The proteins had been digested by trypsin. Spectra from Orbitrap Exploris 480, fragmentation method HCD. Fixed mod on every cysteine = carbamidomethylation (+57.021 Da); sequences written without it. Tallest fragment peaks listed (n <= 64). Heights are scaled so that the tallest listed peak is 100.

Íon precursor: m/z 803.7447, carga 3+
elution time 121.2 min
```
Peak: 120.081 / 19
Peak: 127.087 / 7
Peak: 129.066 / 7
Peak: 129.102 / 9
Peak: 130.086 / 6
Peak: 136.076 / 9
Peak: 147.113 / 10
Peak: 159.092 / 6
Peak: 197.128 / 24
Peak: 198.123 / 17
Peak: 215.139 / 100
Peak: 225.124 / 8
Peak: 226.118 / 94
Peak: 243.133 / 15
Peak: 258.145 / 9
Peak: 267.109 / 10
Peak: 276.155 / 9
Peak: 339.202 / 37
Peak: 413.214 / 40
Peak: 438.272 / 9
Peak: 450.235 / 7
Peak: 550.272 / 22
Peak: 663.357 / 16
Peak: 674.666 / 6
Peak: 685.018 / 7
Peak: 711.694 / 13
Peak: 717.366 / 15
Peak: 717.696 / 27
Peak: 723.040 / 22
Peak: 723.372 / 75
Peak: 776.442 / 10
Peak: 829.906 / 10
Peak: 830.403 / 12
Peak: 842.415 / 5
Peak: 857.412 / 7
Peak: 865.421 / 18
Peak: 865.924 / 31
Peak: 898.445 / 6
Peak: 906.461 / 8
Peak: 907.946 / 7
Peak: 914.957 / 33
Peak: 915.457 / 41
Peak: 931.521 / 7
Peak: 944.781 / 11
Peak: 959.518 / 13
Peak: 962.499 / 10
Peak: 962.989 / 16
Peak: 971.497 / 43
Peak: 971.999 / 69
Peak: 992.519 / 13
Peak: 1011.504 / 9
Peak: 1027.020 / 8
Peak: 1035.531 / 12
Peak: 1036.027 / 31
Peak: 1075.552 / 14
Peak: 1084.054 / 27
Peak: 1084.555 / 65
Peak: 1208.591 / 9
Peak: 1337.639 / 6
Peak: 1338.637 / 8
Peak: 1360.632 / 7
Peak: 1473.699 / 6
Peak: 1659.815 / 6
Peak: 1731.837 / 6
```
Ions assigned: -
Peptide matches: not identified
Observed mass: 2408.212 Da